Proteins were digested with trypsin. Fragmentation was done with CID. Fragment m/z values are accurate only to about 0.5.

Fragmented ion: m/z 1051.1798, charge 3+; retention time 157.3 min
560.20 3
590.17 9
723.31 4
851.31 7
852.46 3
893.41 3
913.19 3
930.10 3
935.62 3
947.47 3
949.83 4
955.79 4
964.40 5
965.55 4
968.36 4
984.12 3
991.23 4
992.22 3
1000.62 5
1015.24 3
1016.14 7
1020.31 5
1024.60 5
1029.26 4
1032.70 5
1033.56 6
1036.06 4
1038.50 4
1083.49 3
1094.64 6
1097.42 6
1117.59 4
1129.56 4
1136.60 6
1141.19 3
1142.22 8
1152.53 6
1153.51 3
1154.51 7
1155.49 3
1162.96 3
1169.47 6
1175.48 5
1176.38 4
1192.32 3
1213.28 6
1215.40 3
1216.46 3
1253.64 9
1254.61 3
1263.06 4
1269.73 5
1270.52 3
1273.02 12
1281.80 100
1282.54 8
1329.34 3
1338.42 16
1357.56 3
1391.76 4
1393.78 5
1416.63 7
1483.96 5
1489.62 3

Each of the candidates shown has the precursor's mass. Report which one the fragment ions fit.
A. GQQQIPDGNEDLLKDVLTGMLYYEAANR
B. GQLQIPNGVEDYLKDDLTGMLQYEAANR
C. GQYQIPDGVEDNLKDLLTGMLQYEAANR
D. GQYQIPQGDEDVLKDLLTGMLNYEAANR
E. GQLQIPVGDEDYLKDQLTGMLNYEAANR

Answer: C
b and y ions matched to peaks: 5 for A, 15 for B, 20 for C, 11 for D and 8 for E.

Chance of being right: 0.99
Annotated peaks:
y5: 560.20
b5: 590.17
y6: 723.31
y7: 851.31
y7+i: 852.46
b16(2+): 893.41
y8: 964.40
y8+i: 965.55
b18(2+): 1000.62
b20(2+): 1094.64
y10: 1152.53
y10+i: 1153.51
y11: 1253.64
y11+i: 1254.61
y23-NH3(2+) or y23-H2O(2+): 1273.02
y23(2+): 1281.80
y24(2+): 1338.42